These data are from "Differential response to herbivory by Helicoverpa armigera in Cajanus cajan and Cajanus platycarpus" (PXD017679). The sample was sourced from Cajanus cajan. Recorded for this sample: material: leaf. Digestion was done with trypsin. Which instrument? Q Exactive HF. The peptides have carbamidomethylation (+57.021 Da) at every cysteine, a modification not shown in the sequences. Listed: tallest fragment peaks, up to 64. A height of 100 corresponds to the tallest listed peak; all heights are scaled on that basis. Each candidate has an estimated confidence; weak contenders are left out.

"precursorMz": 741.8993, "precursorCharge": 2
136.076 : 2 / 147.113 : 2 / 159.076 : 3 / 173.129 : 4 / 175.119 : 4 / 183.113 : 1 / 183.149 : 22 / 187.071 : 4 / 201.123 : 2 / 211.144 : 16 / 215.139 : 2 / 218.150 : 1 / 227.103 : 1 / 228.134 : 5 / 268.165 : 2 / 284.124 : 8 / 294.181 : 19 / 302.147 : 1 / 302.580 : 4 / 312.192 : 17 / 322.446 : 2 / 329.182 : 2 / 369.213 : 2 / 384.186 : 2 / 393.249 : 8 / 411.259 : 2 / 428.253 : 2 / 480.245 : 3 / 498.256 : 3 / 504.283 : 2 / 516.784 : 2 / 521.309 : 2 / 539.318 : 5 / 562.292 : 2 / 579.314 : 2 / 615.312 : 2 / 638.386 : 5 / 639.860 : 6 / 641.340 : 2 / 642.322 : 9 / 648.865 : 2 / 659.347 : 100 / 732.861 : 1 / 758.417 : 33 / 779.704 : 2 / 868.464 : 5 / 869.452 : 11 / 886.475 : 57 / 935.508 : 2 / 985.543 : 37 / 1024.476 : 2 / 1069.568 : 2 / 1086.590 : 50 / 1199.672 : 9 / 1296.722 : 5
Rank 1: GEPLTVQVPGTQTR
Confidence: 99%
Modifications: none
Chemical formula: C63H107N19O22
Monoisotopic mass: 1481.7838 Da
Error: +0.2 ppm
Share of listed intensity explained: 92%
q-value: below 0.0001
From protein: UDP-glucuronate decarboxylase (KK1_021826, A0A151TMH5)
Position in protein: 229-242
Taxon: Cajanus cajan
Stretches of unproven order: G1-E2, G10-T13
Fragment matches:
a2	159.076
internal TV-CO	173.129
y1	175.119
internal TV-H2O	183.113
internal PL-CO	183.149
b2	187.071
internal TV	201.123
internal PL	211.144
internal LT	215.139
internal EP	227.103
internal VQ	228.134
b3	284.124
internal PLT-H2O	294.181
internal PLT	312.192
internal TVQ	329.182
internal PGTQ	384.186
internal PLTV	411.259
internal TVQV	428.253
b5-H2O	480.245
b5	498.256
internal PLTVQ	539.318
y5	562.292
b6-H2O	579.314
internal PLTVQV	638.386
y12-H2O^2+	639.860
y6-H2O	641.340
y6-NH3	642.322
y12^2+	648.865
y6	659.347
y7	758.417
y8-H2O	868.464
y8-NH3	869.452
y8	886.475
y9	985.543
y10-NH3	1069.568
y10	1086.590
y11	1199.672
y12	1296.722